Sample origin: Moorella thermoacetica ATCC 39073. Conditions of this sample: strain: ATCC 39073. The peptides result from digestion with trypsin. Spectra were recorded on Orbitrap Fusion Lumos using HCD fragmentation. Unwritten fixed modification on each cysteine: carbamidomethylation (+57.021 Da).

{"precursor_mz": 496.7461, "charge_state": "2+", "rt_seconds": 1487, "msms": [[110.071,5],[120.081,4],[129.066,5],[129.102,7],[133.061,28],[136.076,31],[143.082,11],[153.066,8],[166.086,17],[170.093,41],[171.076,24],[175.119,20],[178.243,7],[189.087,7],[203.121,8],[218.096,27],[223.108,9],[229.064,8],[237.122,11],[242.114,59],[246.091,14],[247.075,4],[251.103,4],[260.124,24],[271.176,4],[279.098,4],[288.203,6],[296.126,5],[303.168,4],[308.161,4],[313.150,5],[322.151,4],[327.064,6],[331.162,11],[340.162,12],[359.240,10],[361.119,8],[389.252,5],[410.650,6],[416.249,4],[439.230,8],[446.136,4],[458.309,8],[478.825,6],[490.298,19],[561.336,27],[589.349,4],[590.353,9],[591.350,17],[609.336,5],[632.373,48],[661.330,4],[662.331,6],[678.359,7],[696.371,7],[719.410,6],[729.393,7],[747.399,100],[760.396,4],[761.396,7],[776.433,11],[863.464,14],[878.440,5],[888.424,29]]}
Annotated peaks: {"y7+": 747.399, "y6+": 632.373, "a2+": 218.096, "y5+": 561.336, "y1+": 175.119, "y4+": 490.298, "b2+": 246.091, "b2-NH3+": 229.064, "b3+": 361.119, "y7-H2O+": 729.393, "y2+": 288.203, "y3+": 389.252, "y8+": 878.440, "y2-NH3+": 271.176}
Peptide: NMDAATTLR (prob. 99%)
Modifications: none | Calculated mass: 991.4757 Da | Matched intensity: 35% | Bond coverage: 8 of 8 | Protein's organism: Moorella thermoacetica | Neutral mass: 991.478 Da | Residues whose order the peaks leave open: none